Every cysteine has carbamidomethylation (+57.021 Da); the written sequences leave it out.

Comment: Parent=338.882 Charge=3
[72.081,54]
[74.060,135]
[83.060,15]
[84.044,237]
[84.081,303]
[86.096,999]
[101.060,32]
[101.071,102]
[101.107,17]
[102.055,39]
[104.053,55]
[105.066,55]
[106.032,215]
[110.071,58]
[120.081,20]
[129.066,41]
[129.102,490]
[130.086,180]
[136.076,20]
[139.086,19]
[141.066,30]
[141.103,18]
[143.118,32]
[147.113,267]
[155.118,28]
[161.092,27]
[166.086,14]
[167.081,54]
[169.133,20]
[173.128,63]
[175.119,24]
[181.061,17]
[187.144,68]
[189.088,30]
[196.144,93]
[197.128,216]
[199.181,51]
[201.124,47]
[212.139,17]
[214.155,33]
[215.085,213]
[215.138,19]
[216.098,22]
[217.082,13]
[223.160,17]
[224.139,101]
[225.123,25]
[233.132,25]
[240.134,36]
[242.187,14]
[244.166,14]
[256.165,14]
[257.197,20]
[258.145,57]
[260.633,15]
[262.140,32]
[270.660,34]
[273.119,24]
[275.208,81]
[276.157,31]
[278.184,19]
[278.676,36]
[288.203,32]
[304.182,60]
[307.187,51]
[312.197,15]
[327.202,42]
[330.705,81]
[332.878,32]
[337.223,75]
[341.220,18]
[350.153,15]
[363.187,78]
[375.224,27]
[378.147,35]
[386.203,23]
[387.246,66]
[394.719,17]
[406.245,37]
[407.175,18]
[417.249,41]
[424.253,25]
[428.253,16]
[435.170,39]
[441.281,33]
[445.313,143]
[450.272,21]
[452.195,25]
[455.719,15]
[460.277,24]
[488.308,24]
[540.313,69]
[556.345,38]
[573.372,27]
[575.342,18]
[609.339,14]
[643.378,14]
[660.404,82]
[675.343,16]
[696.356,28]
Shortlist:
1) QLLSQGIKK (confidence 99%)
Chemical formula: C45H83N13O13
Calculated mass: 1013.6233 Da
Matched intensity: 56%
Cleavages seen: 6 of 8
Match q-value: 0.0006
Protein: Valine--tRNA ligase (valS, P56000)
Residues: 102-110
Observed mass: 1013.624 Da
Order taken from the database: Q1-L2, G6-I7
Peak identities: {"y1++": 74.060, "Imm-Q-NH3": 84.044, "Imm-K-NH3": 84.081, "Imm-L/I": 86.096, "a1": 101.071, "Imm-K": 101.107, "y1-H2O": 129.102, "y1-NH3": 130.086, "y1": 147.113, "a2": 214.155, "y4++": 223.160, "b2-H2O": 224.139, "b2-NH3": 225.123, "y2-H2O": 257.197, "int. SQG": 273.119, "y2": 275.208, "y5-NH3++": 278.676, "y6++": 330.705, "p-H2O+++": 332.878, "b3-H2O": 337.223, "int. LSQG": 386.203, "y7++": 387.246, "b4-H2O": 424.253, "y4": 445.313, "y5-NH3": 556.345, "y5": 573.372, "b6-H2O": 609.339, "y6-NH3": 643.378, "y6": 660.404}

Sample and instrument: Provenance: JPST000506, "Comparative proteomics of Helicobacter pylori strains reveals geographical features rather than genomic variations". Recorded for this sample: organism: Helicobacter pylori. Protease used: trypsin.